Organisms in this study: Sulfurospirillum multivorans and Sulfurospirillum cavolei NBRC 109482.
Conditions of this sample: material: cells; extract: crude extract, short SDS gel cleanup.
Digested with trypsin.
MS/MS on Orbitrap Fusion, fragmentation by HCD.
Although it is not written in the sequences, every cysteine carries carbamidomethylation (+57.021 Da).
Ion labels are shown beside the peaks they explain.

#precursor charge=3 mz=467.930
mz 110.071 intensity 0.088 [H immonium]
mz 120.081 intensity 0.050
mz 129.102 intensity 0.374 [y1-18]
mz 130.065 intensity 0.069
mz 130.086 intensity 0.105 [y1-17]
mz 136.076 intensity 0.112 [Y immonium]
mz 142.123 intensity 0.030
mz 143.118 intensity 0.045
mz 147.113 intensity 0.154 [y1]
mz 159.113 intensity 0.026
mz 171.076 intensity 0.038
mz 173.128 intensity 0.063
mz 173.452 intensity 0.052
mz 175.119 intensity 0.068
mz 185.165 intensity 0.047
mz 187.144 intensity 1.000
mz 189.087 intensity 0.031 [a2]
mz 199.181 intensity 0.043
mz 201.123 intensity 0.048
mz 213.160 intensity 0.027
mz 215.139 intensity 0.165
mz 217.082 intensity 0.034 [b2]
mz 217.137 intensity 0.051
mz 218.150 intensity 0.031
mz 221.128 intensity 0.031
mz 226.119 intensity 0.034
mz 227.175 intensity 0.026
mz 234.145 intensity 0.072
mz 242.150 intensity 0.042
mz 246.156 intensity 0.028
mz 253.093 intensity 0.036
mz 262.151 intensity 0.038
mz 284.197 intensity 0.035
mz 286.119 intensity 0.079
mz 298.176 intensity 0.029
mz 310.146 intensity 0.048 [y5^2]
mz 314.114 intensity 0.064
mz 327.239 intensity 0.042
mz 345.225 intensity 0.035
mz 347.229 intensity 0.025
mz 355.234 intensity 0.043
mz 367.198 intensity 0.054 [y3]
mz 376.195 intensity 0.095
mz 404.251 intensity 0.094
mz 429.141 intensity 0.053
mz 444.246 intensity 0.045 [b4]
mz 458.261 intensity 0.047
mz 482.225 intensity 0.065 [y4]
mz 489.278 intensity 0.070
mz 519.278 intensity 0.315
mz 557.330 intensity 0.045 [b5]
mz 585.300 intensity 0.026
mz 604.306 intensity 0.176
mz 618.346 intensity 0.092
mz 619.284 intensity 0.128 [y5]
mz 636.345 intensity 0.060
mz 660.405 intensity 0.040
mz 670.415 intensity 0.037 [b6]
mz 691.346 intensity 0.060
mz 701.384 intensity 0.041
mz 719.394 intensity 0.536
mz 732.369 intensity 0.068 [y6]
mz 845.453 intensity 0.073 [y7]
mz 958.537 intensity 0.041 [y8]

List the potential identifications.
TDKVILIHN[Deamidated]GYK (99%)

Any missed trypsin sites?
Yes, 1: after K3.

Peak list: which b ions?
b2, b4, b5 and b6.